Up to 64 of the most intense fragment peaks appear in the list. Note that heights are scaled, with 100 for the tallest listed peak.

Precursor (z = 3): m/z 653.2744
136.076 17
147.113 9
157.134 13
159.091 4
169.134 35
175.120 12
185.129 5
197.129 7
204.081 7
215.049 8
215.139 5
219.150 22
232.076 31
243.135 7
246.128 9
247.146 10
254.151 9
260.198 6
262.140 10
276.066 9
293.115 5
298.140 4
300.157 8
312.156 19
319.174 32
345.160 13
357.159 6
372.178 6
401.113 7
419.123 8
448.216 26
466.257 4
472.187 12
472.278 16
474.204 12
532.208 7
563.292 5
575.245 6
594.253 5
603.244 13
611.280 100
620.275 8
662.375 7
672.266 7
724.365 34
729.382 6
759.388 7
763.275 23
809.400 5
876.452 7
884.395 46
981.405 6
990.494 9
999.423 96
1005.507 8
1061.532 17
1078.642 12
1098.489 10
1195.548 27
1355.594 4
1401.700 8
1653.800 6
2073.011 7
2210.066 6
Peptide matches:
1. AC[Carbamidomethyl]IEEC[Carbamidomethyl]PVDC[Carbamidomethyl]IYEGSR	0.99
Error: -0.1 ppm; Bond coverage: 13 of 15; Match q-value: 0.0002
Fragment annotation:
m/z 611.280: y5+
m/z 999.423: y8+
m/z 884.395: y7+
m/z 169.134: int PV-CO
m/z 724.365: y6+
m/z 319.174: y3+
m/z 232.076: b2+
m/z 1195.548: y10+
m/z 448.216: y4+
m/z 763.275: b6+
m/z 312.156: int PVD
m/z 136.076: Y immonium
m/z 345.160: b3+
m/z 603.244: b5+
m/z 175.120: y1+
m/z 472.187: int C[Carbamidomethyl]PVD
m/z 474.204: b4+
m/z 1098.489: y9+
m/z 276.066: int DC[Carbamidomethyl]
m/z 419.123: int EEC[Carbamidomethyl]
m/z 532.208: int C[Carbamidomethyl]IEE
m/z 197.129: int PV
m/z 243.135: int IE
m/z 204.081: a2+
m/z 401.113: int EEC[Carbamidomethyl]-H2O
m/z 372.178: int IEE
m/z 981.405: y8-H2O+
m/z 357.159: int C[Carbamidomethyl]PV
m/z 594.253: y5-NH3+
m/z 215.139: int IE-CO
m/z 293.115: int YE

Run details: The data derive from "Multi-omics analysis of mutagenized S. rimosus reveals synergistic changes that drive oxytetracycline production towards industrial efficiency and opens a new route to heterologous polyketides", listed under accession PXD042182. Sampled organism(s): Streptomyces rimosus subsp. rimosus. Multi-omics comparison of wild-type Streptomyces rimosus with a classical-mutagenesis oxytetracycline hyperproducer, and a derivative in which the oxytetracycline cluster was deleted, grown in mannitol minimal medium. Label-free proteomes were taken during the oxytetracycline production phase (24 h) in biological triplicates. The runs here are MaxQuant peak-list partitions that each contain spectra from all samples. Proteolytic enzyme: trypsin. MS instrument: Q Exactive HF. Fragment m/z values are singly charged equivalents where a charge could be assigned, and as recorded otherwise.